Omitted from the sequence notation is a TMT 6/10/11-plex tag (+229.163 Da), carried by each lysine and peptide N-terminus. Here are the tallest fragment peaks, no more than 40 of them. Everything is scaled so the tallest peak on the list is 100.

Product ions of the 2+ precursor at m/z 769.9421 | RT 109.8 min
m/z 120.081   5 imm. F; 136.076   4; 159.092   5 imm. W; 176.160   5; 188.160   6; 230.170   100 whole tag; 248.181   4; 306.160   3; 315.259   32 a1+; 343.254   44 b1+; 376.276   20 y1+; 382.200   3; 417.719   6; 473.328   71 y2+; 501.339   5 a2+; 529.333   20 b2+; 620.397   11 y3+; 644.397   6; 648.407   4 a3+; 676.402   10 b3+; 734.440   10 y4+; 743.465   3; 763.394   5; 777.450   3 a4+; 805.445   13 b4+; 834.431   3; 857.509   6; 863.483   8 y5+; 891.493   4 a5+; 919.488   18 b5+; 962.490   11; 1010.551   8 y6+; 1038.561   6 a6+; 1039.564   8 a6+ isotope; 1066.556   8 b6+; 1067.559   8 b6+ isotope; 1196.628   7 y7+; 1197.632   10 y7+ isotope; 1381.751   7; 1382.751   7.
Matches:
1. IWFENFPK [0.99]
Molecular formula: C71[13C]8H113N13[15N]2O16; Explained intensity: 84%; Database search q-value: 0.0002; From protein: ALG1, chitobiosyldiphosphodolichol beta-mannosyltransferase (Alg1, Q9VEE9); Precursor neutral mass: 1537.870 Da

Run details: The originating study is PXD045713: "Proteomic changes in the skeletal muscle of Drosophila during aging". Organism(s): Drosophila melanogaster. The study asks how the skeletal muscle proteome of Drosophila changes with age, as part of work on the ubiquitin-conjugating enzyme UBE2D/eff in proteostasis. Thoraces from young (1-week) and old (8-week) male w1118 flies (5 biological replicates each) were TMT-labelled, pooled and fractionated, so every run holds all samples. Conditions of this sample: run type: fraction series; strain: w1118; material: thorax (skeletal muscle), male; mixed conditions: age 1 week and 8 weeks; fraction: 15. Digestion enzyme: trypsin. Mass spectrometer Orbitrap Fusion, fragmentation HCD.